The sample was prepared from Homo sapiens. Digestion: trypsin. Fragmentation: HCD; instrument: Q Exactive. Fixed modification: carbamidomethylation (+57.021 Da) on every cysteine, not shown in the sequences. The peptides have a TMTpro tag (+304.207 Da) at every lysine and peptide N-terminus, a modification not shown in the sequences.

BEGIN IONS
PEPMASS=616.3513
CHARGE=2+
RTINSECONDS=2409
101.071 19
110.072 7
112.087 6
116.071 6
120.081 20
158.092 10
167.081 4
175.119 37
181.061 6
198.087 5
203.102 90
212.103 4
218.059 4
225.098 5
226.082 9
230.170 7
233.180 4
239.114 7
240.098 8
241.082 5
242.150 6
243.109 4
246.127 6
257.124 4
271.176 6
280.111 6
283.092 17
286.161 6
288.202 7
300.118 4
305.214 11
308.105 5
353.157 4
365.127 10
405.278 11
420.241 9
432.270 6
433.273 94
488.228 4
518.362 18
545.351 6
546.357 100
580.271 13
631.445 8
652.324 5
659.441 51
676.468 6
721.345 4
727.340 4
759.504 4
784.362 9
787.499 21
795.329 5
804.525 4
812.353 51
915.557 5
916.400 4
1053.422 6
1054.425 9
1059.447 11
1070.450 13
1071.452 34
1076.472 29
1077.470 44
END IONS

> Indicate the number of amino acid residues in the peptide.
Peptide length = 8 residues.

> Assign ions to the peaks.
203.102 is y2; 433.273 is b1; 546.357 is b2; 659.441 is b3; 787.499 is b4; 915.557 is b5; 300.118 is y3-17; 405.278 is a1; 518.362 is a2; 631.445 is a3; 759.504 is a4; 212.103 is internal NP; 242.150 is internal IQ; 243.109 is internal QN; 257.124 is internal QQ; 101.071 is Q immonium; 305.214 is tag ion

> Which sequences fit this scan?
1) QIIQQNPS (probable)

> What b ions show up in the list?
b1, b2, b3, b4 and b5.